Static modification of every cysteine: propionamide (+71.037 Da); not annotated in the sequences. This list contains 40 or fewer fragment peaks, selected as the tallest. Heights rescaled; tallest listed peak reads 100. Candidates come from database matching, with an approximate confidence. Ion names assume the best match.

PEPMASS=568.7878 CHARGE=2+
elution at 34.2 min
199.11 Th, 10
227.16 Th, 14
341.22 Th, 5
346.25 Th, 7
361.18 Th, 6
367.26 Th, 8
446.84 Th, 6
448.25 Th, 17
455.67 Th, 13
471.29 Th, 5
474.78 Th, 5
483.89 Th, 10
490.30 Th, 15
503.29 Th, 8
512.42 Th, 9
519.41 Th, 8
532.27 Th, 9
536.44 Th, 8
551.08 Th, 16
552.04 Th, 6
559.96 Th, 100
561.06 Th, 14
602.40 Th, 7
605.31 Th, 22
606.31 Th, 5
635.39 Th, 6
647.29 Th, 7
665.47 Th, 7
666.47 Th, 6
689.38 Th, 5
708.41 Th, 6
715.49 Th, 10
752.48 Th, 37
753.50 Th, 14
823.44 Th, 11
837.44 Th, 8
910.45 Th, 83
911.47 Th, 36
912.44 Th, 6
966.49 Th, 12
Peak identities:
346.25: y_4
490.30: y_6 +GS
605.31: y_7 +D
752.48: y_8 +F
823.44: y_9 +A
910.45: y_10 +S
455.67: y_10++
512.42: y_11++ +L
227.16: b_2 +IL
532.27: b_5 +SAF
647.29: b_6 +D
446.84: y_10-H2O++
503.29: y_11-H2O++
367.26: b_4-H2O
199.11: a_2
559.96: precursor-H2O++
606.31: y_7 13C
753.50: y_8 13C
911.47: y_10 13C
Shortlist:
1) ILSAFDGSGGGR (confidence 0.99)
Calculated monoisotopic mass: 1135.5622 Da
Precursor error: -1.0 ppm
Backbone bonds with an ion: 7 of 11
Precursor neutral mass: 1135.561 Da

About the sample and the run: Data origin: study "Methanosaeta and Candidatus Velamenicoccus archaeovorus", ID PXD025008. Conditions of this sample: run type: fraction series; organism: Methanosaeta and Candidatus Velamenicoccus archaeovorus (enrichment culture); material: cells; medium: methanogenic medium with limonene as carbon source; extract: 10 000 S pellet (10kS cells); fraction: gel slice 02. The enzyme used for digestion was trypsin. Which instrument and fragmentation? LTQ Orbitrap Velos and CID. Fragment tolerance: 0.5 m/z.